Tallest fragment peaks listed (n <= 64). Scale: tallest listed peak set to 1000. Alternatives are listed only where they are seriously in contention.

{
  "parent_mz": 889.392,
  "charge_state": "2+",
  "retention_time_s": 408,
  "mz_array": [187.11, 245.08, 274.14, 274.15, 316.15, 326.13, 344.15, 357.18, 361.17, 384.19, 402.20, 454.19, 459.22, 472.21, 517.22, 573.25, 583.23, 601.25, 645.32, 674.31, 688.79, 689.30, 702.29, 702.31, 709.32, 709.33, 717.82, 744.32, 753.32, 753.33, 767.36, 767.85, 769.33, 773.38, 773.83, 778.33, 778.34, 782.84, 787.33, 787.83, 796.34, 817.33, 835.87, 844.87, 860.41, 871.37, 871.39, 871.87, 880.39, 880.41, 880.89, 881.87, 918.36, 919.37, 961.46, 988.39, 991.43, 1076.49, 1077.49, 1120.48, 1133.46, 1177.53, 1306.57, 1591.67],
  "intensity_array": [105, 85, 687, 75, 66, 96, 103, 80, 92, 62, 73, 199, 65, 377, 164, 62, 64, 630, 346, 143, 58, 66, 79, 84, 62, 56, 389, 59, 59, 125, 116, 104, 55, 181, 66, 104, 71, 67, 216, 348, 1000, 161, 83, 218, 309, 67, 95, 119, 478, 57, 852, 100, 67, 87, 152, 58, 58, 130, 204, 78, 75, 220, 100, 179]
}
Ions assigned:
| m/z | ion |
|---|---|
| 187.11 | y_2+ +PA |
| 274.14 | y_3+ +S |
| 402.20 | y_4+ +Q |
| 517.22 | y_5+ +D |
| 645.32 | y_6+ +K |
| 773.38 | y_7+ +Q |
| 860.41 | y_8+ +S |
| 961.46 | y_9+ +T |
| 1076.49 | y_10+ +D |
| 1177.53 | y_11+ +T |
| 1306.57 | y_12+ +E |
| 717.82 | y_13++ +Q |
| 767.36 | y_14++ +V |
| 245.08 | b_2+ +ED |
| 344.15 | b_3+ +V |
| 472.21 | b_4+ +Q |
| 601.25 | b_5+ +E |
| 702.29 | b_6+ +T |
| 817.33 | b_7+ +D |
| 918.36 | b_8+ +T |
| 1133.46 | b_10+ +SQ |
| 688.79 | b_12++ +KD |
| 1591.67 | b_14+ +QS |
| 796.34 | b_14++ |
| 844.87 | b_15++ +P |
| 384.19 | y_4-H2O+ |
| 709.32 | y_13-NH3++ |
| 326.13 | b_3-H2O+ |
| 454.19 | b_4-H2O+ |
| 583.23 | b_5-H2O+ |
| 988.39 | b_9-NH3+ |
| 744.32 | b_13-NH3++ |
| 787.33 | b_14-H2O++ |
| 787.83 | b_14-NH3++ |
| 835.87 | b_15-H2O++ |
| 316.15 | a_3+ |
| 573.25 | a_5+ |
| 880.39 | precursor-H2O++ |
| 880.89 | precursor-NH3++ |
| 357.18 | internal VQE |
| 459.22 | internal SQKD |
| 689.30 | b_12++ M+1 |
Peptide: EDVQETDTSQKDQSPA [99%]
PTMs: none; Elemental formula: C70H112N20O34; Monoisotopic mass: 1776.7650 Da; Matched intensity: 82%; Observed mass: 1776.769 Da

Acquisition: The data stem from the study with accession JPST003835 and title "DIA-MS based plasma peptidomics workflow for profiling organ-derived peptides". This one is from Mus musculus. Take into account that no protease digestion was applied to these peptides. Acquired on timsTOF HT.